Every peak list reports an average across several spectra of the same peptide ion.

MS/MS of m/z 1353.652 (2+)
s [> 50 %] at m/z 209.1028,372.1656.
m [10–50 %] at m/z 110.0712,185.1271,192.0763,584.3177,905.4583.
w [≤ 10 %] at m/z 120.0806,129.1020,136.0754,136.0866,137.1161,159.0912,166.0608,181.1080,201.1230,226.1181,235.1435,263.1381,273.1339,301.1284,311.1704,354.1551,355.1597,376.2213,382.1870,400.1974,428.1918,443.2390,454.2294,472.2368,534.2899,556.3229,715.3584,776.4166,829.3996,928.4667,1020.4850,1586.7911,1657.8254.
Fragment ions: [(209.1028, "b2+ +AH"), (372.1656, "b3+ +Y"), (584.3177, "b5+ +VL"), (715.3584, "b6+ +M"), (829.3996, "b7+ +N"), (928.4667, "b8+ +V"), (354.1551, "b3-H2O+"), (181.1080, "a2+"), (556.3229, "a5+"), (235.1435, "internal YV-CO"), (263.1381, "internal YV"), (273.1339, "internal HY-CO"), (301.1284, "internal HY"), (376.2213, "internal YVL"), (400.1974, "internal HYV"), (110.0712, "imm H"), (120.0806, "imm F"), (136.0754, "imm Y")]
Peptide candidates:
- AHYVLMNVEAPQ[+0.9840]EVIDELETTFR[+0.9840], 85%
- AHYVLMN[+0.9840]VEAPQ[+0.9840]EVIDELETTFR, 5%
Modifications: deamidation on Q12 and citrullination on R23 | Chemical formula: C120H184N28O41S | Calculated monoisotopic mass: 2705.2894 Da | Intensity explained: 67% | Protein: Small ribosomal subunit protein bS6 (rpsF, P02358) | Protein positions: 57-79 | Order not shown by the fragments: A1-H2, V4-L5, E9-R23

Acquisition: Organism(s): Escherichia coli. Dissociation method: HCD.